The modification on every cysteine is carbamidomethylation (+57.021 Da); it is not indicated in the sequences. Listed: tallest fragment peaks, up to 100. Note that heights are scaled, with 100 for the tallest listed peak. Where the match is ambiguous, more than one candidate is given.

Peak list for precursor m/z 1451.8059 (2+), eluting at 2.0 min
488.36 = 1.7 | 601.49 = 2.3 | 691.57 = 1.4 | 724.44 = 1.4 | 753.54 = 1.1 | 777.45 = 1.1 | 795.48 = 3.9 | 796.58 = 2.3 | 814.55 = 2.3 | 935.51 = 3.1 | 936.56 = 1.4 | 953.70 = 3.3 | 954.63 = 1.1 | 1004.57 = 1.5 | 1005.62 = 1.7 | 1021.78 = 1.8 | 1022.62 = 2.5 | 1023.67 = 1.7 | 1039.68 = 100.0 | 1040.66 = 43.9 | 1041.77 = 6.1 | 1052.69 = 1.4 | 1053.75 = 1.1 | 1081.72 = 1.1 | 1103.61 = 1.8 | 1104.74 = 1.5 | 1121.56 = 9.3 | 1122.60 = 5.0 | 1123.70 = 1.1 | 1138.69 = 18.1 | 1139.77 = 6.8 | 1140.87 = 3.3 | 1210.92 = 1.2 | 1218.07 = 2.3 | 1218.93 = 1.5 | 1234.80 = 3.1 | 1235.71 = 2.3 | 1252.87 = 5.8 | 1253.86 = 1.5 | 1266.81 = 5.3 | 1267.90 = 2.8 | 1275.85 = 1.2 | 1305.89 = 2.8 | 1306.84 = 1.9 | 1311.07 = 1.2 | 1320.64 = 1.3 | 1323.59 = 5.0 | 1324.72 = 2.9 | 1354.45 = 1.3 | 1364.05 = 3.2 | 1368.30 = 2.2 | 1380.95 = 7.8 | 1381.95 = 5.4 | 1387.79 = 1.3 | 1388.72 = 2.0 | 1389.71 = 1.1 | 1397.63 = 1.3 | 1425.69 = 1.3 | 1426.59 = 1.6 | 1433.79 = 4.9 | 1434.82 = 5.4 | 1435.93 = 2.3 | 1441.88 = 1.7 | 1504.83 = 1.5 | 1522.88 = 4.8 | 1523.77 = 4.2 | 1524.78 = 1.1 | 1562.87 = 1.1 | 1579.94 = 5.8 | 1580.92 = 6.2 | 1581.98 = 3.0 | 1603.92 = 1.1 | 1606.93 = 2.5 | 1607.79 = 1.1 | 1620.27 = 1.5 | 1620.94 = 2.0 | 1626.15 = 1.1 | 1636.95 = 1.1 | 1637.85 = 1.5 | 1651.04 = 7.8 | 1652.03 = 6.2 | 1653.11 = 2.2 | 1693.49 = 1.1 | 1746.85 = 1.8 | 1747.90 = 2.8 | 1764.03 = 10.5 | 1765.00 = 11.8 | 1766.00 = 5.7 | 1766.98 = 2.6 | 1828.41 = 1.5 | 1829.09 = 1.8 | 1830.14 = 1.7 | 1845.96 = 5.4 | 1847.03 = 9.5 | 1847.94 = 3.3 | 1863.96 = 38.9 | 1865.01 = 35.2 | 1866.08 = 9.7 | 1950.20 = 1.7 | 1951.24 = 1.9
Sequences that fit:
#1 [Acetyl]-AQILQQAGTSVLAQANQVPQNVLSLLR (prob. 0.75)
Measured neutral mass: 2901.597 Da
Labelled peaks: {"601.49": "y5", "795.48": "b7", "814.55": "y7", "935.51": "b9-H2O", "953.70": "b9", "954.63": "b9 isotope", "1039.68": "y9", "1121.56": "b11-H2O", "1138.69": "y10", "1234.80": "b12-H2O", "1252.87": "b12", "1253.86": "b12 isotope", "1266.81": "y11", "1267.90": "y11 isotope", "1305.89": "b13-H2O", "1323.59": "b13", "1324.72": "b13 isotope", "1380.95": "y12", "1381.95": "y12 isotope", "1522.88": "b15", "1523.77": "b15 isotope", "1579.94": "y14", "1580.92": "y14 isotope", "1651.04": "y15", "1652.03": "y15 isotope", "1747.90": "b17-NH3", "1764.03": "y16", "1845.96": "b18-H2O", "1847.03": "b18-NH3", "1847.94": "b18-NH3 isotope", "1863.96": "b18", "1865.01": "b18 isotope"}

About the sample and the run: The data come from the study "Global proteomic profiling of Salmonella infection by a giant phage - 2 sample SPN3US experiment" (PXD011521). Digested with trypsin. The experiment used LTQ Orbitrap Velos as its mass spectrometer. Fragments were measured at unit resolution, so match them within 0.5 m/z.